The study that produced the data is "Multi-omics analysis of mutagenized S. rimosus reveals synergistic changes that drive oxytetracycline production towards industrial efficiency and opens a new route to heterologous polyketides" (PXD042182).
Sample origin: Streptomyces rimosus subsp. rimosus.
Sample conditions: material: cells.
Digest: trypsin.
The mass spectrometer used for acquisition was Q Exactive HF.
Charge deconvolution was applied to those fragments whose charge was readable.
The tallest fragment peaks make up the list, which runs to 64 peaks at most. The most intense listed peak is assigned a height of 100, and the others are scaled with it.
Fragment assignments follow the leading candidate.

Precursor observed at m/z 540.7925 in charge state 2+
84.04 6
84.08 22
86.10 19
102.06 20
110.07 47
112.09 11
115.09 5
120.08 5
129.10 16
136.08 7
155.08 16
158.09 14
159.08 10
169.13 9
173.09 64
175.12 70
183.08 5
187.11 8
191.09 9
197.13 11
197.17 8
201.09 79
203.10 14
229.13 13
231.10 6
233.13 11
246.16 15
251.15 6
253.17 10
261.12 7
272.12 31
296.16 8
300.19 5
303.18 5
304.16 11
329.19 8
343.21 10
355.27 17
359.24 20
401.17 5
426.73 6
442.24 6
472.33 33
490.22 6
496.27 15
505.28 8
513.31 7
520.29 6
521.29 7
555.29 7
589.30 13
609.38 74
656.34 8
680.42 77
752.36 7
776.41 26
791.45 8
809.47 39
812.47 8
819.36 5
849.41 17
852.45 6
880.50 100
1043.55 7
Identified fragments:
84.04	immonium E-H2O
86.10	immonium L/I
102.06	immonium E
110.07	immonium H
112.09	immonium R-NH3
158.09	y1-NH3
173.09	a2
175.12	y1
183.08	b2-H2O
201.09	b2
229.13	y2-NH3
246.16	y2
251.15	internal HL
272.12	b3
359.24	y3
401.17	b4
472.33	y4
496.27	y9-H2O++
505.28	y9++
609.38	y5
680.42	y6
791.45	y7-H2O
809.47	y7
880.50	y8
Best candidate: AEAEAHLLAR (prob. 0.99)
Modifications: none | Elemental formula: C46H77N15O15 | Backbone bonds with an ion: 9 of 9 | From protein: Deazaflavin-dependent nitroreductase (ddn2, A0ABY3Z5S1) | Protein positions: 173-182